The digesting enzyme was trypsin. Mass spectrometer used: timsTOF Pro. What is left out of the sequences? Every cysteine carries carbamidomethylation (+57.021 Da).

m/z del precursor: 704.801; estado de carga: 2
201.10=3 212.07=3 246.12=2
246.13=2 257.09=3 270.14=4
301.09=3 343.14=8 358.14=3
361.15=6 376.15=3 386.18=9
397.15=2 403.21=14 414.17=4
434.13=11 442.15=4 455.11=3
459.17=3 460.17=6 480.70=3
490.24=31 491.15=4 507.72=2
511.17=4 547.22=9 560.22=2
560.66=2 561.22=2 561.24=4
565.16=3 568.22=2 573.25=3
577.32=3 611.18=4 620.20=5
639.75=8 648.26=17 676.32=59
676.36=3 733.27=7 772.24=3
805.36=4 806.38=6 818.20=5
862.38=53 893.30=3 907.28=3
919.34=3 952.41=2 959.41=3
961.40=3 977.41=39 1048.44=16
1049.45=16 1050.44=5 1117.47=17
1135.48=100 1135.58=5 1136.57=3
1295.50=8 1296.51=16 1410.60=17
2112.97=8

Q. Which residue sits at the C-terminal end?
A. R, that is, arginine.

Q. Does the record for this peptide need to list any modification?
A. No, there is none to report.

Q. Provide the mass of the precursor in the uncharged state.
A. 1407.587 Da, found by subtracting 1.00728 from the m/z and multiplying the difference by 2.

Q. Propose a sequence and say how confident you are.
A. LCSADGEWSPMR
Est. probability: 99%

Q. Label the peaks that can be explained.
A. b3-H2O (343.14), b3 (361.15), y3-NH3 (386.18), y3 (403.21), b4-H2O (414.17), int CSAD (434.13), y8-NH3^2 (480.70), y4 (490.24), b5 (547.22), y11^2 (648.26), y5 (676.32), b7 (733.27), y6 (805.36), y7 (862.38), y8 (977.41), y9 (1048.44), y9+i (1049.45), y10-H2O (1117.47), y10 (1135.48), y11 (1295.50)

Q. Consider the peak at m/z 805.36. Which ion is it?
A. Identity of m/z 805.36: y6 - the last 6 residues (EWSPMR), charge 1+.

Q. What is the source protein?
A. C3/C5 convertase (si:ch1073-280e3.1, A0A8C9ZQZ6, Sander lucioperca), residues 78 to 89.